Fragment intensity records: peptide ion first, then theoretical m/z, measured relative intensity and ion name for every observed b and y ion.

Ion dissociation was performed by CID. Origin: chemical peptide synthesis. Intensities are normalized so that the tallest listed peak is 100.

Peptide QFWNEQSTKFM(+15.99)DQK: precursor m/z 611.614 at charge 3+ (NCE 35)
	269.12: 1% = y_4++
	275.17: 47% = y_2
	276.13: 9% = b_2
	342.65: 3% = y_5++
	390.20: 4% = y_3
	406.70: 4% = y_6++
	457.23: 6% = y_7++
	462.21: 2% = b_3
	500.74: 28% = y_8++
	537.23: 10% = y_4
	564.77: 35% = y_9++
	575.27: 3% = b_9++
	576.26: 6% = b_4
	629.29: 48% = y_10++
	648.80: 1% = b_10++
	684.30: 20% = y_5
	686.31: 85% = y_11++
	705.30: 4% = b_5
	722.32: 2% = b_11++
	779.35: 100% = y_12++
	779.84: 100% = b_12++
	812.40: 2% = y_6
	833.36: 2% = b_6
	843.86: 4% = b_13++
	852.89: 3% = y_13++
	913.44: 1% = y_7
	920.39: 1% = b_7
	1000.48: 1% = y_8
	1021.44: 1% = b_8
	1149.53: 1% = b_9

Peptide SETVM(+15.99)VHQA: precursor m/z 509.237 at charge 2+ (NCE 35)
	217.08: 42% = b_2
	218.11: 5% = y_2
	301.14: 1% = y_5++
	318.13: 14% = b_3
	350.68: 1% = y_6++
	355.17: 35% = y_3
	401.20: 46% = y_7++
	417.20: 8% = b_4
	454.24: 24% = y_4
	464.71: 12% = b_8++
	564.23: 9% = b_5
	601.28: 48% = y_5
	663.30: 13% = b_6
	700.34: 30% = y_6
	800.36: 5% = b_7
	801.39: 100% = y_7
	928.42: 1% = b_8
	930.43: 1% = y_8

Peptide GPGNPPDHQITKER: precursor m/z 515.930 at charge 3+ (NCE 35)
	155.08: 1% = b_2
	175.12: 1% = y_1
	212.10: 1% = b_3
	267.16: 1% = y_4++
	304.16: 1% = y_2
	323.70: 1% = y_5++
	326.15: 12% = b_4
	386.67: 1% = b_8++
	387.73: 1% = y_6++
	423.20: 1% = b_5
	432.26: 1% = y_3
	450.70: 1% = b_9++
	456.26: 6% = y_7++
	507.24: 5% = b_10++
	513.77: 1% = y_8++
	520.25: 1% = b_6
	533.30: 2% = y_4
	562.30: 5% = y_9++
	610.82: 100% = y_10++
	621.81: 1% = b_12++
	635.28: 2% = b_7
	646.39: 1% = y_5
	667.84: 6% = y_11++
	686.34: 1% = b_13++
	696.35: 15% = y_12++
	772.34: 1% = b_8
	774.45: 1% = y_6
	900.40: 1% = b_9
	911.51: 1% = y_7
	1013.48: 1% = b_10
	1026.53: 1% = y_8
	1114.53: 1% = b_11
	1123.59: 1% = y_9
	1220.64: 1% = y_10

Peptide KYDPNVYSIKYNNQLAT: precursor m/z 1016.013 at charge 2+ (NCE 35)
	292.17: 1% = b_2
	304.19: 1% = y_3
	407.19: 45% = b_3
	432.25: 1% = y_4
	476.25: 1% = y_8++
	484.23: 1% = b_8++
	504.25: 1% = b_4
	546.29: 1% = y_5
	576.31: 1% = y_10++
	618.29: 4% = b_5
	660.33: 2% = y_6
	686.35: 2% = b_11++
	707.37: 1% = y_12++
	717.36: 36% = b_6
	743.37: 1% = b_12++
	800.39: 7% = b_13++
	812.92: 8% = y_14++
	823.39: 7% = y_7
	864.42: 12% = b_14++
	870.43: 1% = y_15++
	880.42: 38% = b_7
	920.97: 40% = b_15++
	951.49: 45% = y_8
	956.48: 97% = b_16++
	967.45: 14% = b_8
	1064.57: 10% = y_9
	1080.54: 50% = b_9
	1151.61: 28% = y_10
	1208.63: 26% = b_10
	1314.67: 30% = y_11
	1371.69: 10% = b_11
	1413.74: 4% = y_12
	1485.74: 7% = b_12
	1527.78: 1% = y_13
	1599.78: 5% = b_13
	1624.83: 100% = y_14
	1727.84: 1% = b_14
	1739.86: 5% = y_15
	1840.92: 1% = b_15
	1902.92: 1% = y_16

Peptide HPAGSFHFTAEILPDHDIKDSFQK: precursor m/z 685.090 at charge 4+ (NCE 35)
	235.12: 14% = b_2
	245.45: 1% = b_7+++
	251.47: 1% = y_6+++
	255.14: 1% = y_4++
	275.17: 1% = y_2
	289.16: 1% = y_7+++
	294.47: 1% = b_8+++
	299.14: 1% = b_6++
	306.16: 1% = b_3
	328.16: 1% = b_9+++
	363.18: 1% = b_4
	367.67: 15% = b_7++
	373.19: 3% = y_9+++
	376.70: 1% = y_6++
	394.85: 1% = b_11+++
	422.24: 2% = y_3
	432.54: 11% = b_12+++
	433.24: 5% = y_7++
	441.21: 14% = b_8++
	443.89: 1% = y_11+++
	450.21: 3% = b_5
	470.24: 1% = b_13+++
	481.58: 2% = y_12+++
	490.76: 4% = y_8++
	491.73: 14% = b_9++
	502.59: 2% = b_14+++
	509.27: 17% = y_4
	519.28: 4% = y_13+++
	527.25: 5% = b_10++
	540.93: 2% = b_15+++
	559.29: 43% = y_9++
	562.29: 2% = y_14+++
	586.62: 3% = b_16+++
	591.77: 20% = b_11++
	597.28: 10% = b_6
	616.80: 4% = y_10++
	624.30: 10% = y_5
	624.96: 9% = b_17+++
	648.31: 20% = b_12++
	662.65: 7% = b_18+++
	665.33: 43% = y_11++
	668.67: 10% = y_17+++
	704.85: 9% = b_13++
	705.35: 8% = b_19+++
	714.36: 4% = y_18+++
	721.87: 12% = y_12++
	734.34: 12% = b_7
	743.70: 11% = b_20+++
	752.39: 7% = y_6
	753.38: 3% = b_14++
	763.38: 2% = y_19+++
	772.71: 1% = b_21+++
	778.41: 19% = y_13++
	792.39: 3% = y_20+++
	810.89: 3% = b_15++
	811.40: 17% = y_21+++
	821.73: 4% = b_22+++
	835.08: 64% = y_22+++
	842.93: 24% = y_14++
	864.42: 3% = b_23+++
	865.48: 11% = y_7
	867.43: 100% = y_23+++
	878.45: 42% = y_15++
	879.42: 7% = b_16++
	881.41: 2% = b_8
	928.97: 64% = y_16++
	936.94: 2% = b_17++
	980.50: 5% = y_8
	993.48: 6% = b_18++
	1002.51: 15% = y_17++
	1053.49: 1% = b_10
	1057.53: 1% = b_19++
	1117.56: 2% = y_9
	1144.57: 1% = y_19++
	1158.56: 1% = b_21++
	1182.53: 1% = b_11
	1188.09: 1% = y_20++
	1232.59: 1% = y_10
	1295.62: 1% = b_12
	1329.64: 5% = y_11
	1442.73: 1% = y_12

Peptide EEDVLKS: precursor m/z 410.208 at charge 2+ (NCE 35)
	234.14: 78% = y_2
	259.09: 2% = b_2
	281.17: 1% = y_5++
	345.69: 1% = y_6++
	347.23: 100% = y_3
	357.69: 9% = b_6++
	374.12: 2% = b_3
	446.30: 6% = y_4
	473.19: 1% = b_4
	561.32: 12% = y_5
	586.27: 6% = b_5
	690.37: 1% = y_6
	714.37: 8% = b_6

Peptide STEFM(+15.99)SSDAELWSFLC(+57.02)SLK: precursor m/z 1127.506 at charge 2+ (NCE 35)
	318.13: 1% = b_3
	347.23: 4% = y_3
	465.20: 2% = b_4
	507.26: 16% = y_4
	577.31: 3% = y_9++
	612.23: 4% = b_5
	620.34: 17% = y_5
	641.83: 1% = y_10++
	677.35: 1% = y_11++
	699.27: 2% = b_6
	767.41: 22% = y_6
	778.38: 1% = y_13++
	786.30: 1% = b_7
	821.89: 1% = y_14++
	854.44: 100% = y_7
	895.41: 4% = y_15++
	901.32: 7% = b_8
	968.94: 17% = y_16++
	972.36: 6% = b_9
	1040.52: 85% = y_8
	1101.40: 15% = b_10
	1153.61: 53% = y_9
	1214.49: 20% = b_11
	1282.65: 32% = y_10
	1353.69: 22% = y_11
	1400.57: 24% = b_12
	1468.71: 19% = y_12
	1487.60: 6% = b_13
	1555.75: 15% = y_13
	1634.67: 4% = b_14
	1642.78: 23% = y_14
	1747.75: 5% = b_15
	1789.81: 6% = y_15
	1907.78: 3% = b_16
	1936.88: 1% = y_16
	1994.81: 1% = b_17

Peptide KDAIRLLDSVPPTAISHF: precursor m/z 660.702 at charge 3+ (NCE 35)
	244.13: 1% = b_2
	252.13: 1% = y_4++
	287.65: 1% = y_5++
	292.68: 1% = b_5++
	303.15: 2% = y_2
	315.17: 1% = b_3
	349.22: 1% = b_6++
	386.70: 4% = y_7++
	390.18: 2% = y_3
	405.76: 1% = b_7++
	428.25: 1% = b_4
	435.23: 100% = y_8++
	463.28: 9% = b_8++
	484.76: 1% = y_9++
	503.26: 2% = y_4
	506.79: 3% = b_9++
	528.28: 1% = y_10++
	556.33: 54% = b_10++
	574.30: 3% = y_5
	584.35: 1% = b_5
	604.85: 6% = b_11++
	642.34: 5% = y_12++
	653.38: 1% = b_12++
	675.35: 3% = y_6
	697.44: 1% = b_6
	703.90: 1% = b_13++
	739.42: 2% = b_14++
	772.40: 16% = y_7
	776.93: 1% = y_14++
	795.96: 3% = b_15++
	810.52: 1% = b_7
	833.47: 1% = y_15++
	839.48: 7% = b_16++
	868.99: 3% = y_16++
	869.45: 67% = y_8
	908.01: 13% = b_17++
	925.55: 3% = b_8
	926.50: 31% = y_17++
	968.52: 1% = y_9
	1012.58: 2% = b_9
	1055.55: 5% = y_10
	1111.65: 38% = b_10
	1170.58: 1% = y_11
	1208.70: 1% = b_11
	1283.66: 1% = y_12

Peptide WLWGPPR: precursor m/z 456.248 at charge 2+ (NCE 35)
	175.12: 1% = y_1
	272.17: 40% = y_2
	300.17: 40% = b_2
	306.67: 3% = y_5++
	363.21: 1% = y_6++
	369.22: 14% = y_3
	426.25: 32% = y_4
	486.25: 16% = b_3
	543.27: 9% = b_4
	612.33: 100% = y_5
	640.32: 1% = b_5
	725.41: 3% = y_6
	737.38: 1% = b_6